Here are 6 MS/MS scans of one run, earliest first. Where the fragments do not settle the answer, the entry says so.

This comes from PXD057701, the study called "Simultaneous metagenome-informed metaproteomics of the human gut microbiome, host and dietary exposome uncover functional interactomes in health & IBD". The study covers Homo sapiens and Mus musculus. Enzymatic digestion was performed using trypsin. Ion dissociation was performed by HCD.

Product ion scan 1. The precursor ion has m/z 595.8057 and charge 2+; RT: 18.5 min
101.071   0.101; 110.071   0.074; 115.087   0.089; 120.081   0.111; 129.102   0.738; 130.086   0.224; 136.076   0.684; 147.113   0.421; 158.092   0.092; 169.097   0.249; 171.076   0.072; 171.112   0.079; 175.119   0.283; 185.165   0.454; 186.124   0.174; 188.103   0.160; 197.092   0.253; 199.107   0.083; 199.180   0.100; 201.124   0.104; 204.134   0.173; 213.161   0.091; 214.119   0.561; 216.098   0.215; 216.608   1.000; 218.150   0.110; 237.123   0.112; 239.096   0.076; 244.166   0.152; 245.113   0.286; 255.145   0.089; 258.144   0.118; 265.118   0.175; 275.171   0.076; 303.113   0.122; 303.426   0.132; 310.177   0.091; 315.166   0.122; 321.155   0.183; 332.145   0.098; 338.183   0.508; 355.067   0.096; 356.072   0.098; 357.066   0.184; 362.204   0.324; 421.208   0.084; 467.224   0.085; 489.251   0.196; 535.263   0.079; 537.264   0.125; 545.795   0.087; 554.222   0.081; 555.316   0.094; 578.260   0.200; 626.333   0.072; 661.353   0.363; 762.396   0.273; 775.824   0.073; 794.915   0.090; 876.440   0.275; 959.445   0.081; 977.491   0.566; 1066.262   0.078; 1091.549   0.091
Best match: VNTNTGEISQK (99%)
Identified fragments:
- immonium Q, 101.071
- y1-18, 129.102
- y1-17, 130.086
- y1, 147.113
- a2, 186.124
- b2-17, 197.092
- b2, 214.119
- y2-17, 258.144
- y2, 275.171
- b3, 315.166
- y3, 362.204
- y9^2, 489.251
- y10-18^2, 537.264
- y6, 661.353
- y7, 762.396
- y8, 876.440
- y9, 977.491
- y10, 1091.549

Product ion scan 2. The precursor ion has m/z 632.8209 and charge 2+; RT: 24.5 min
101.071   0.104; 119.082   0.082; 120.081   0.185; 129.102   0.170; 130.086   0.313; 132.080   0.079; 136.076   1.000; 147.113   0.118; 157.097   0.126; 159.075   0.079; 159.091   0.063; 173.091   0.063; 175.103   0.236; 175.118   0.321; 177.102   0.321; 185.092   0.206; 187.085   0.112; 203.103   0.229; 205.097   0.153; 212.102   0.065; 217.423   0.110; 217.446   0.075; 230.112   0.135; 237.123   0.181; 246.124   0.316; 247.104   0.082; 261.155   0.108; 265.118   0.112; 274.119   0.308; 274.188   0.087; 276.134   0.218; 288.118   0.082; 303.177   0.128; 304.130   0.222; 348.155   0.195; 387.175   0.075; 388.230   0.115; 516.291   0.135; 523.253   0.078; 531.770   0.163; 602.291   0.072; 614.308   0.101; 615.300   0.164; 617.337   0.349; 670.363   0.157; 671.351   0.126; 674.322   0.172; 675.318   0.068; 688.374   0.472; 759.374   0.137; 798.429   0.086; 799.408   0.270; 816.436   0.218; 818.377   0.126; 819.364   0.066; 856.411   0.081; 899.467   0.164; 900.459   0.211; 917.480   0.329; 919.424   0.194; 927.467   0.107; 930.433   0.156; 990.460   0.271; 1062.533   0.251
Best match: TTYT(-h2o)QATQNVR (90%)
Identified fragments:
- immonium Q, 101.071
- immonium Y, 136.076
- AT internal, 173.091
- y1, 175.118
- b2-18, 185.092
- b2, 203.103
- T(-h2o)Q internal, 212.102
- TQ internal, 230.112
- TY-28 internal, 237.123
- TY internal, 265.118
- y2, 274.188
- b3-18, 348.155
- y3, 388.230
- y4, 516.291
- y9-17^2, 523.253
- y9^2, 531.770
- y5, 617.337
- y6-18, 670.363
- y6-17, 671.351
- y6, 688.374
- y7-18, 798.429
- y7-17, 799.408
- y7, 816.436
- y8, 899.467
- y9, 1062.533

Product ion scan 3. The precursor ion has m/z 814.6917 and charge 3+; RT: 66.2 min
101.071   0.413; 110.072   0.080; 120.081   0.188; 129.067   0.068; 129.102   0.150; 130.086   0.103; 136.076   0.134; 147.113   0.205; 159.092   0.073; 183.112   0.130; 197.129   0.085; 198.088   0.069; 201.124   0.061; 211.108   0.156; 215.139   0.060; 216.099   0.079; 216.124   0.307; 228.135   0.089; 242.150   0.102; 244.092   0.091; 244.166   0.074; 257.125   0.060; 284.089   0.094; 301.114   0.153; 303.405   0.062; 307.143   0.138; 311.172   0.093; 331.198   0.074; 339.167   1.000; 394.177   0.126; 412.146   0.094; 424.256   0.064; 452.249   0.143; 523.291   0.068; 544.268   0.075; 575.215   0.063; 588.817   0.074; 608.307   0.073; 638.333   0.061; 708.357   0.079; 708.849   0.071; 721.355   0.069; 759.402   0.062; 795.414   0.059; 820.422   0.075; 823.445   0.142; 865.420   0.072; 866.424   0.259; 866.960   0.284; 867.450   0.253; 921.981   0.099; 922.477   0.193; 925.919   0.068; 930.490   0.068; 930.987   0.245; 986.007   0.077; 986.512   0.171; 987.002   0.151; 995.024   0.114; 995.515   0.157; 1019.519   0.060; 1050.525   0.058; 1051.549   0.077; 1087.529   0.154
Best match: QGDQYSC(cam)MVGHEALPMN(deam)FTQK (80%) or something else (20%)
Identified fragments:
- a1, 101.071
- immonium H, 110.072
- immonium F, 120.081
- y1-18, 129.102
- y1-17, 130.086
- immonium Y, 136.076
- y1, 147.113
- b3-17, 284.089
- b3, 301.114
- b4-17, 412.146
- y4, 523.291
- b5-17, 575.215
- y7, 866.424
- y16^2, 925.919
- y9, 1050.525

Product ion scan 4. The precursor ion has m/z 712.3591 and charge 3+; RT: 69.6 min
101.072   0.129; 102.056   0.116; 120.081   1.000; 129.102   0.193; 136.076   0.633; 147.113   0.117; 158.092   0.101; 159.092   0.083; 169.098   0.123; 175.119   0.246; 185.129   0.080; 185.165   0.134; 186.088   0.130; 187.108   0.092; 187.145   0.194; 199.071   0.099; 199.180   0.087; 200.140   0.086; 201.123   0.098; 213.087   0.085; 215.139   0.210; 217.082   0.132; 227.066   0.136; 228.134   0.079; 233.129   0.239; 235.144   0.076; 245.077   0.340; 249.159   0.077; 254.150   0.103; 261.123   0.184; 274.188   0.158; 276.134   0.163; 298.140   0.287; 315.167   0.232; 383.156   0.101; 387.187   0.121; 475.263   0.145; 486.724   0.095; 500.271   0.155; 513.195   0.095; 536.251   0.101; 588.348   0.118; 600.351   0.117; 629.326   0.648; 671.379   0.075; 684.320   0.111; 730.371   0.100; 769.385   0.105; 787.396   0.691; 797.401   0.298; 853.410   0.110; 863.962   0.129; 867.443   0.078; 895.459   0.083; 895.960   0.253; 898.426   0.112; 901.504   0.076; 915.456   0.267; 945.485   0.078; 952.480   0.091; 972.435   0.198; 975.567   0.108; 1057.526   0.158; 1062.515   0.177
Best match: EDVGANM(ox)EEIKEALIQATR with an M+2 precursor (80%) or EDVGAN(deam)M(ox)EEIKEALIQATR with an M+1 precursor (5%)
The extra dalton could be deamidation or an isotope peak.
Identified fragments (first sequence):
- immonium Q, 101.072
- a1, 102.056
- y1-17, 158.092
- y1, 175.119
- a2, 217.082
- b2-18, 227.066
- b2, 245.077
- b4-18, 383.156
- y4, 475.263
- y5, 588.348
- y16^2, 895.459
- y16^2 iso1, 895.960
- y8, 901.504

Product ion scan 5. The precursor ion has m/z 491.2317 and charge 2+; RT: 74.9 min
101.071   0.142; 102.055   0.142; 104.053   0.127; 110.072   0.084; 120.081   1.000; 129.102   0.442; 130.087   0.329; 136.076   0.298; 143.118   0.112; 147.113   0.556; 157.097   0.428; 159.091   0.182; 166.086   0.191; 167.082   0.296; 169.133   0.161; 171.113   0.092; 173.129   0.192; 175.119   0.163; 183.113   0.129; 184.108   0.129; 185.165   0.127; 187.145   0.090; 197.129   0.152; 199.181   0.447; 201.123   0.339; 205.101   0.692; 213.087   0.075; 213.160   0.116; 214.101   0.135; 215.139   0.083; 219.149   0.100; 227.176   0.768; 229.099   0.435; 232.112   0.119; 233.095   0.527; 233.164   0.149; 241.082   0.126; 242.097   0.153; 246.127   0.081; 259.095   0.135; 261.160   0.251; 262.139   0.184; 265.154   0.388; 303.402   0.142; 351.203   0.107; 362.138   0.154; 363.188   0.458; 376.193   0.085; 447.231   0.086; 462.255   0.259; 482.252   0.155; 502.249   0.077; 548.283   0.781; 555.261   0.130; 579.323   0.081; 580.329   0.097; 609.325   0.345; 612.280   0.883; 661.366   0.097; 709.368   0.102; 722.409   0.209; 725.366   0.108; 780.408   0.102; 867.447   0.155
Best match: C(pyrocam)LLGGM(ox)GFK (75%) or something else (25%)
Identified fragments:
- immonium M, 104.053
- immonium F, 120.081
- y1-18, 129.102
- y1-17, 130.087
- y1, 147.113
- a2, 229.099
- y3, 351.203
- y7^2, 363.188
- y6-64, 548.283
- y5, 555.261
- y6, 612.280
- y7-64, 661.366
- y7, 725.366

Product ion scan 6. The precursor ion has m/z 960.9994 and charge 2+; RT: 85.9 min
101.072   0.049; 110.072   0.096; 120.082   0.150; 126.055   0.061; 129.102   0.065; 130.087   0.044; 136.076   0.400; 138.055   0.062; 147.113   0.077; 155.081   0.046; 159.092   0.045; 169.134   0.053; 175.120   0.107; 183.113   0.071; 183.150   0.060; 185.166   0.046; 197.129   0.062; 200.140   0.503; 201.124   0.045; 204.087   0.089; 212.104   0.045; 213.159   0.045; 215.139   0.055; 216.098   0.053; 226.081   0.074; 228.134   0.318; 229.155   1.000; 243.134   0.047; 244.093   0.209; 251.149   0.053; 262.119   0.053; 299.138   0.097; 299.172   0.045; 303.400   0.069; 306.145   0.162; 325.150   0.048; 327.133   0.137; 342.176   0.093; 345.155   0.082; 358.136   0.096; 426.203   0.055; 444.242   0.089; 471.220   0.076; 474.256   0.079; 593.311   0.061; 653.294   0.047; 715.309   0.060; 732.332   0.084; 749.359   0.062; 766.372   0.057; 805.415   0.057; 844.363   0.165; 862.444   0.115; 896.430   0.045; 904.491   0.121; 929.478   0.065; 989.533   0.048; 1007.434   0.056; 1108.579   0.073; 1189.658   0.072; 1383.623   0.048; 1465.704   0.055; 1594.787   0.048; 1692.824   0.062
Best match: NINENFGPNTEIHLVPI (70%) or something else (30%)
Identified fragments:
- immonium H, 110.072
- immonium F, 120.082
- a2, 200.140
- b2, 228.134
- y2, 229.155
- b3-17, 325.150
- b3, 342.176
- NEN internal, 358.136
- b4, 471.220
- b6-17, 715.309
- b6, 732.332
- y11, 1189.658
- b15, 1692.824